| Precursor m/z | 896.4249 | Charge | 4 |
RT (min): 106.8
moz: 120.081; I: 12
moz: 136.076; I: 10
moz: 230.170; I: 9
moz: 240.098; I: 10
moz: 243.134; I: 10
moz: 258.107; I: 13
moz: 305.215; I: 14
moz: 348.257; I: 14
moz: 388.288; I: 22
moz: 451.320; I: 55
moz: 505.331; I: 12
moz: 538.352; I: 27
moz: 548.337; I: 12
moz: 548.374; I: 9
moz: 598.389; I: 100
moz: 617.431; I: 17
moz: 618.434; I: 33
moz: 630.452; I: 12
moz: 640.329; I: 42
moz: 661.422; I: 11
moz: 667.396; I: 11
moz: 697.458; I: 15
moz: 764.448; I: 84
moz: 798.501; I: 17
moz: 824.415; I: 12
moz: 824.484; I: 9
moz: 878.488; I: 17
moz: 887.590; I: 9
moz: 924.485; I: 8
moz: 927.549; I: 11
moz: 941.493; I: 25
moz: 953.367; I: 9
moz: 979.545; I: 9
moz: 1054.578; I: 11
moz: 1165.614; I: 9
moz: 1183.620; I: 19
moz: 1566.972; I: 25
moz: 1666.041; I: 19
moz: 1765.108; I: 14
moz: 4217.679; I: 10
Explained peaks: [(120.081, "immonium F"), (136.076, "immonium Y"), (240.098, "b2-H2O"), (258.107, "b2"), (305.215, "cleaved tag"), (451.320, "y1"), (598.389, "y2"), (697.458, "y3"), (798.501, "y4"), (927.549, "y5"), (953.367, "b8")]
Proposed peptide: EQSQMDAYTSDEQESLEVAIQC(+57.02)LETVFK(+304.21) (90%)
Precursor mass error: -0.3 ppm
Matched intensity: 34%
Backbone bonds with an ion: 7 of 27
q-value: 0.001
Species: Rattus norvegicus
Order taken from the database: E1-Q2, S3-Y8, T9-L23

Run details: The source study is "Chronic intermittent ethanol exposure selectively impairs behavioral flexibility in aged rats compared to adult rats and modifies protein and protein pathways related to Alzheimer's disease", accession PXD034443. Material from Rattus norvegicus was analysed. Experimental condition: material: hippocampus; time: young adult (8 weeks old at start); tmt mix: ethanol gavage and water gavage rats; fraction: 15. The peptides come from proteins digested with trypsin. Acquisition was done on Q Exactive HF.